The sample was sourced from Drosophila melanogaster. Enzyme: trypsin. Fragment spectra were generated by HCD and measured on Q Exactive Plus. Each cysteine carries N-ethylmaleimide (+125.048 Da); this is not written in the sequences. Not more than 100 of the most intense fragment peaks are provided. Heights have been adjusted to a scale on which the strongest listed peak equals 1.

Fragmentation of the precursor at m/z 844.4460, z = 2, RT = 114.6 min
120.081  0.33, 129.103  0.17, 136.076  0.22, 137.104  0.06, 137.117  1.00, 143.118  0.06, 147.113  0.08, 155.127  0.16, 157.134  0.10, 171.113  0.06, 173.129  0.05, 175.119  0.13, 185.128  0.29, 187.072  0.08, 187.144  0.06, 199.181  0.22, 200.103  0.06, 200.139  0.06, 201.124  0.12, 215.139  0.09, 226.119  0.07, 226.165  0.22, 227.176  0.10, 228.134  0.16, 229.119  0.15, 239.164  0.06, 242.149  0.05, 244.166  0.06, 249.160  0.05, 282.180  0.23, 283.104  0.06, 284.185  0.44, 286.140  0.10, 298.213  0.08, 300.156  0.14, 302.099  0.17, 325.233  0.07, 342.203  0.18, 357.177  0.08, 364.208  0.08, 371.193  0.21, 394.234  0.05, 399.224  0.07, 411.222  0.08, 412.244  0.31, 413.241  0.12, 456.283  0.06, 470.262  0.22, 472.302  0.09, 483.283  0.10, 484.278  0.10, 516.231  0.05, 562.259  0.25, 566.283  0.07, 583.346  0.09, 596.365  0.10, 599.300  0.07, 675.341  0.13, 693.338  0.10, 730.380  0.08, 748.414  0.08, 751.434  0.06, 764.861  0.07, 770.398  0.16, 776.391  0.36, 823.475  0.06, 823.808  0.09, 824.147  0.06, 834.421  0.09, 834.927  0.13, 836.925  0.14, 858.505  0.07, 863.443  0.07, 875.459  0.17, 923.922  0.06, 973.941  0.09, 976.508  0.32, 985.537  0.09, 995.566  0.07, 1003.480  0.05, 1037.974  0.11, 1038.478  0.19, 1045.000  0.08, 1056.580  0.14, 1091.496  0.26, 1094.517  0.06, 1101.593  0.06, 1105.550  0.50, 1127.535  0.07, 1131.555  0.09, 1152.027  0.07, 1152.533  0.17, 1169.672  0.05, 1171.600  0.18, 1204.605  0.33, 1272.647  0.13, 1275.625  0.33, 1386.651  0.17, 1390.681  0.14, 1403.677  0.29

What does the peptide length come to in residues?
Residue count: 16.

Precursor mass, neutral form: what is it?
1686.877 Da = 2 × (m/z − 1.00728).

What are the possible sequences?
{"IALDAVETVTLSENGR": 0.99}

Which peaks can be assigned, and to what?
a2 157.134
y1 175.119
b2 185.128
int(DAV) 286.140
b3 298.213
int(ALD) 300.156
int(ALDA) 371.193
int(LDAV) 399.224
b4 413.241
a5 456.283
b5 484.278
y5 562.259
b6 583.346
y6 675.341
y7 776.391
y8 875.459
y9 976.508
y10 1105.550
y13 1390.681

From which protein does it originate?
T-complex protein 1 subunit gamma (CCT3, P48605), residues 177 to 192.

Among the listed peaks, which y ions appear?
y1, y5, y6, y7, y8, y9, y10 and y13.

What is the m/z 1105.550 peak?
mz=1105.550; ion=y10; description=the last 10 residues (ETVTLSENGR), charge 1+

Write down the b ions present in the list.
b2, b3, b4, b5 and b6.